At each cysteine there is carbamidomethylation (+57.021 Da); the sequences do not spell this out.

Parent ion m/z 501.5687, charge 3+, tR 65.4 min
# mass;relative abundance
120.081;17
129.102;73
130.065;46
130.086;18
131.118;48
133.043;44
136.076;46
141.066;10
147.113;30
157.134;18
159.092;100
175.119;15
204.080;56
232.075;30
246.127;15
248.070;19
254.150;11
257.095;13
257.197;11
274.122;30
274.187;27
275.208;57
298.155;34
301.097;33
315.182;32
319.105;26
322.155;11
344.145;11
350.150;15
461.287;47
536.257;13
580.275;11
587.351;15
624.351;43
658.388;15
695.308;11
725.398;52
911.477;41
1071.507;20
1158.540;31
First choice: LCASCWTYWKK
Estimated probability: 99%
Modified residues: only the fixed ones
Elemental formula: C69H99N17O17S2
Calculated mass: 1501.6846 Da
Precursor error: -0.2 ppm
Share of listed intensity explained: 76%
Backbone bonds with an ion: 10 of 10
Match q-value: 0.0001
Species: Mus musculus
Explained peaks: 147.11 y1 | 275.21 y2 | 461.29 y3 | 624.35 y4 | 725.40 y5 | 911.48 y6 | 1071.51 y7 | 536.26 y7++ | 1158.54 y8 | 695.31 y10++ | 274.12 b2 | 129.10 y1-H2O | 130.09 y1-NH3 | 257.20 y2-H2O | 246.13 a2 | 204.08 int. CA-CO | 232.08 int. CA | 248.07 int. SC | 301.10 int. CAS-H2O | 315.18 int. WK | 319.11 int. CAS | 322.16 int. YW-CO | 350.15 int. YW | 133.04 Imm-C(cam) | 136.08 Imm-Y | 159.09 Imm-W

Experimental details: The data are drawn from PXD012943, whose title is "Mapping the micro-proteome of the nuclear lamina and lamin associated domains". Material from Mus musculus was analysed. Nuclei isolated, lysed in urea, trypsin digested, biotinylated peptides enriched with anti-biotin antibody (BioSITe), C18 desalted; nanoLC-MS/MS on Orbitrap Fusion Lumos, 95 min gradient, HCD. The protein sample was treated with trypsin for digestion. Ion dissociation was performed by HCD.